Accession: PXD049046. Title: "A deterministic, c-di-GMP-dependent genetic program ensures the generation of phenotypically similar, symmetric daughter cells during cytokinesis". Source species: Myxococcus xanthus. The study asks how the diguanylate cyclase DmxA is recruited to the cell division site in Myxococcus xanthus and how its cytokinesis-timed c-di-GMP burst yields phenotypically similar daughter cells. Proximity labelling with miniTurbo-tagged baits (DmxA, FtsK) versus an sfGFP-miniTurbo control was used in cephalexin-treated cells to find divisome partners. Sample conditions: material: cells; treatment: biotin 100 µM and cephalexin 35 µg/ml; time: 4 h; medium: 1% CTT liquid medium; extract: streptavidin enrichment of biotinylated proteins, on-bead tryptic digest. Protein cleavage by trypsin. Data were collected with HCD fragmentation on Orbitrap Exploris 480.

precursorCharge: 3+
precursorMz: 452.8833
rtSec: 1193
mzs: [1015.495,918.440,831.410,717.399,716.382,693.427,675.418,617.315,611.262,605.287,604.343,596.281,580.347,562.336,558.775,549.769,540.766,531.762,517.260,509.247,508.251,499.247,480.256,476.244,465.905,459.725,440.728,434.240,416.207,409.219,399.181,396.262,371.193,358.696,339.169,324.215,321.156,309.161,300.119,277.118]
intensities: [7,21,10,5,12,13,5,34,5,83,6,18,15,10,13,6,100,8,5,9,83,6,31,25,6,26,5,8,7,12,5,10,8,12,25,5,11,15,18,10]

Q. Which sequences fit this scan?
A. FEEALRC[Carbamidomethyl]FER
Estimated confidence: 99%

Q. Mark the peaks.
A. 540.766 = y8²⁺, 605.287 = y9²⁺, 476.244 = y7²⁺, 596.281 = y9-H2O²⁺, 277.118 = b2, 531.762 = y8-H2O²⁺, 440.728 = y6²⁺, 611.262 = y4
Probably mixed in: KLPGPSLTPSDVHAYAR, charge 4, m/z 453.00; its peaks: 396.262 = b4, 409.219 = y3, 480.256 = y4, 580.347 = b6, 617.315 = y5, 693.427 = b7, 716.382 = y6, 831.410 = y7, 918.440 = y8, 1015.495 = y9